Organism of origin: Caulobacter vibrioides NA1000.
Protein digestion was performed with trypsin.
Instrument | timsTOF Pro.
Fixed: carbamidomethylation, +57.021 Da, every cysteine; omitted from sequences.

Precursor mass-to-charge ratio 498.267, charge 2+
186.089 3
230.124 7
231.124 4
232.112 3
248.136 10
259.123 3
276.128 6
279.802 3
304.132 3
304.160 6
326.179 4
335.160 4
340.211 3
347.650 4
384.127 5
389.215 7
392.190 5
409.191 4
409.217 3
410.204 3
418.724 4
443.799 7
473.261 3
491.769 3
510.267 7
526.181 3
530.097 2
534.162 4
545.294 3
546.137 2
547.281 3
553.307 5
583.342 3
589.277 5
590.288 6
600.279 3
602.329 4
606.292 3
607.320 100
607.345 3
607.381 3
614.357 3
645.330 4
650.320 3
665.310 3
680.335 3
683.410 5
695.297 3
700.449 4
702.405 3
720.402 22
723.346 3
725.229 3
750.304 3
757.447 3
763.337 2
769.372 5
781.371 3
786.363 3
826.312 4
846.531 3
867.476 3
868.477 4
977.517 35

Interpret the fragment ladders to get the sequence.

For precursor m/z 498.267 and charge 2+: neutral mass 994.519 Da.

y series (read from the C-terminus; start 19.018, water plus a proton):
y ion 409.217: +390.199 = unidentified residues
y ion 510.267: +101.050 = T
y ion 607.320: +97.053 = P
y ion 720.402: +113.082 = L/I
y ion 867.476: +147.074 = F
From the end of the y ladder to the whole peptide (MH+): 128.05 = Q

Reading, N- to C-terminus: QFLPT[gap 390.199] (unresolved stretches are given as masses). L stands for leucine or isoleucine, which have the same mass.

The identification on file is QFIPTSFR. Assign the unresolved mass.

The gap of 390.199 is SFR, calculated 390.202.
Calculated mass 994.524 Da; observed 994.519 Da.

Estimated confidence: secure
Assignments: 607.320 = y5, 720.402 = y6, 248.136 = a2, 510.267 = y4, 389.215 = b3, 590.288 = y5-NH3, 304.160 = y5++, 392.190 = y3-NH3, 409.217 = y3, 867.476 = y7, 702.405 = y6-H2O